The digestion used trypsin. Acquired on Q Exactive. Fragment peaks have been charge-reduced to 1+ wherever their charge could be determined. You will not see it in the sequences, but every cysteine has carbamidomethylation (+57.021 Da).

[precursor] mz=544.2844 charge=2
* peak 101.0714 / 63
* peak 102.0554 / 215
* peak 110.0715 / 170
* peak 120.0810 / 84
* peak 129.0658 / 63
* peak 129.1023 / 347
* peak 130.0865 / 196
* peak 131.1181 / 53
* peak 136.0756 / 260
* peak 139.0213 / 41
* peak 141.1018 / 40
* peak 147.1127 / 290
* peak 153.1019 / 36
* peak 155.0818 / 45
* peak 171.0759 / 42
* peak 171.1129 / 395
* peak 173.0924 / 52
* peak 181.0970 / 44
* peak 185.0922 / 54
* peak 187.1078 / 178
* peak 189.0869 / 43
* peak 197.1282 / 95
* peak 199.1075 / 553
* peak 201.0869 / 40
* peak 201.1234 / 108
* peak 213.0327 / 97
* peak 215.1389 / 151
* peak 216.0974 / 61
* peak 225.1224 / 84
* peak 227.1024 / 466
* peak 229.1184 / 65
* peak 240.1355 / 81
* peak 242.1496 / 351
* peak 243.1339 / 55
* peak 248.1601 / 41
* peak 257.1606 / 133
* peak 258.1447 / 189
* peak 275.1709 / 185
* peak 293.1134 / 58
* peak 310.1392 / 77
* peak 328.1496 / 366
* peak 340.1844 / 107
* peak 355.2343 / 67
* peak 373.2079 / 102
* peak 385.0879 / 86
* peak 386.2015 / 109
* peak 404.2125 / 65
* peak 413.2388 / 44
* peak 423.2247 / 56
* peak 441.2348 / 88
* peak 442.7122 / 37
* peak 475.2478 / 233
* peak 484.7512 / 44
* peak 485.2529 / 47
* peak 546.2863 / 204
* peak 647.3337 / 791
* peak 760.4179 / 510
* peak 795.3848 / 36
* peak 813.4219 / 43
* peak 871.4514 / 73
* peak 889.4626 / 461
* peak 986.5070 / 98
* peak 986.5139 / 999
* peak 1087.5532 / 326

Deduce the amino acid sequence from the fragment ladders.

The precursor's neutral mass is 1086.554 Da, given m/z 544.2844 and charge 2+.

Reading the y ions from the C-terminus, with water plus a proton (19.018) as the start:
y1 147.1127: +128.0949 = K
y2 275.1709: +128.0582 = Q
y3 404.2125: +129.0416 = E
y4 475.2478: +71.0353 = A
y5 546.2863: +71.0385 = A
y6 647.3337: +101.0474 = T
y7 760.4179: +113.0842 = L/I
y8 889.4626: +129.0447 = E
y9 986.5139: +97.0513 = P
Intact peptide (MH+) less the final y ion: 101.05 = T

b series, N-terminal residue first, counted from a proton (1.007):
b2 199.1075: +198.1002 = a mass that would fit P + T
b3 328.1496: +129.0421 = E
b4 441.2348: +113.0852 = L/I

Result: TPEITAAEQK, 1086.556 Da (calculated). The mass differences alone cannot distinguish L from I.

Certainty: 99%
Assigned peaks: Imm-Q 101.0714; Imm-E 102.0554; y1-H2O 129.1023; y1-NH3 130.0865; y1 147.1127; internal-TA-H2O 155.0818; a2 171.1129; internal-TA 173.0924; b2-H2O 181.0970; internal-IT-H2O 197.1282; b2 199.1075; internal-AE 201.0869; internal-IT 215.1389; internal-EI-H2O 225.1224; internal-PE 227.1024; internal-EI 243.1339; y2-H2O 257.1606; y2-NH3 258.1447; y2 275.1709; b3-H2O 310.1392; b3 328.1496; internal-PEI 340.1844; y3-H2O 386.2015; y3 404.2125; a4 413.2388; b4-H2O 423.2247; b4 441.2348; y4 475.2478; y9-H2O++ 484.7512; y9-H2O++ isotope 485.2529; y5 546.2863; y6 647.3337; y7 760.4179; b8-H2O 795.3848; y8-H2O 871.4514; y8 889.4626; y9 986.5139